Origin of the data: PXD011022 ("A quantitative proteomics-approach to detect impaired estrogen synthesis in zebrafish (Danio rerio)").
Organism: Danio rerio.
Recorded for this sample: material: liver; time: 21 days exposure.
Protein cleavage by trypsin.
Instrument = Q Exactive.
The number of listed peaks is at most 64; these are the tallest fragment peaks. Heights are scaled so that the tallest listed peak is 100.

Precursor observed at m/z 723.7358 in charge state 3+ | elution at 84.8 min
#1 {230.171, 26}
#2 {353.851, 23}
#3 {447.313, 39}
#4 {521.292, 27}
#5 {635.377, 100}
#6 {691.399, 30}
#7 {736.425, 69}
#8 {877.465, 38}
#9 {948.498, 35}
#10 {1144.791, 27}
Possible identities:
* [TMT6plex]-SFGIGEGASTALITGMAK[TMT6plex]	probable
Formula: C90[13C]8H163N21[15N]2O29S
Calculated mass: 2168.1917 Da
Taxon: Danio rerio
Neutral mass: 2168.186 Da
Termini: one end was not made by the enzyme
Residues the ladder does not order: S1-G3, I4-G5, E6-G7, S9-I13, G15-M16, A17-K18
Interpreted peaks: 635.377 y(4) | 736.425 y(5) | 447.313 y(2) | 877.465 b(7) | 948.498 b(8) | 691.399 b(5) | 521.292 b(3) | 230.171 intact tag